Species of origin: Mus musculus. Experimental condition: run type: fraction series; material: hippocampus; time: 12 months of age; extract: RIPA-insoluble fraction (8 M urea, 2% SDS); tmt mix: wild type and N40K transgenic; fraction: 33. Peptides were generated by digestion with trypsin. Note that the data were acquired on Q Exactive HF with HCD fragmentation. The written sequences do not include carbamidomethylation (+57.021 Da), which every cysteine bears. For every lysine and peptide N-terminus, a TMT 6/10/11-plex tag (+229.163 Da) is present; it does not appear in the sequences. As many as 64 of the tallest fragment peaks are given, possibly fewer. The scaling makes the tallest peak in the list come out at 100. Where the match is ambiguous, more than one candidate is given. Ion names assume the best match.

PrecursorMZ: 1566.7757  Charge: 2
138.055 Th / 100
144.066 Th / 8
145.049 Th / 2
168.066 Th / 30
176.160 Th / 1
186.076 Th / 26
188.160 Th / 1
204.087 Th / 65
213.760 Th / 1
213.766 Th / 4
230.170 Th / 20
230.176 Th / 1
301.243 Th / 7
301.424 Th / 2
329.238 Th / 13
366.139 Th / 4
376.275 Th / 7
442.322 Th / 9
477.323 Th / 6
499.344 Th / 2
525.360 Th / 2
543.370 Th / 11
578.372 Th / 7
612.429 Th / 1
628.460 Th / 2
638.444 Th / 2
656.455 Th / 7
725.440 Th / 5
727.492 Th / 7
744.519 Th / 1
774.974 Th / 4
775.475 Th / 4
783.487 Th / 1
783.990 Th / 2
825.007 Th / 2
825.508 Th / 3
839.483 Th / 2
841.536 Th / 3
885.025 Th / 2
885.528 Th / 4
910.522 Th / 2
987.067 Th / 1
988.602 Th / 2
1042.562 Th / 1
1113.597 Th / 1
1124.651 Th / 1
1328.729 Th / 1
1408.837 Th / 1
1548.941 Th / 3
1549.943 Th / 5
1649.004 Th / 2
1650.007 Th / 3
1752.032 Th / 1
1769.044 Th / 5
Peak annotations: [(376.275, "y1 +K"), (477.323, "y2 +T"), (578.372, "y3 +T"), (725.440, "y4 +F"), (839.483, "y5 +N"), (910.522, "y6 +A"), (1124.651, "y8 +TL"), (329.238, "b1 +V"), (442.322, "b2 +L"), (543.370, "b3 +T"), (656.455, "b4 +L"), (727.492, "b5 +A"), (841.536, "b6 +N"), (988.602, "b7 +F"), (525.360, "b3-H2O"), (638.444, "b4-H2O"), (301.243, "a1"), (628.460, "a4"), (138.055, "ox HexNAc fragment"), (144.066, "ox HexNAc fragment"), (168.066, "ox HexNAc-2H2O"), (186.076, "ox HexNAc-H2O"), (204.087, "ox HexNAc"), (366.139, "ox HexHexNAc"), (783.487, "Y0 2+"), (885.025, "Y1 2+"), (1769.044, "Y1"), (230.170, "cleaved tag"), (783.990, "Y0 2+ isotope"), (885.528, "Y1 2+ isotope")]
Peptide matches:
1) VLTLANFTTK, glycosylated (about 1566 Da of glycan, composition uncertain), taking the precursor as the M+1 isotope peak, 90%
Neutral mass: 3131.537 Da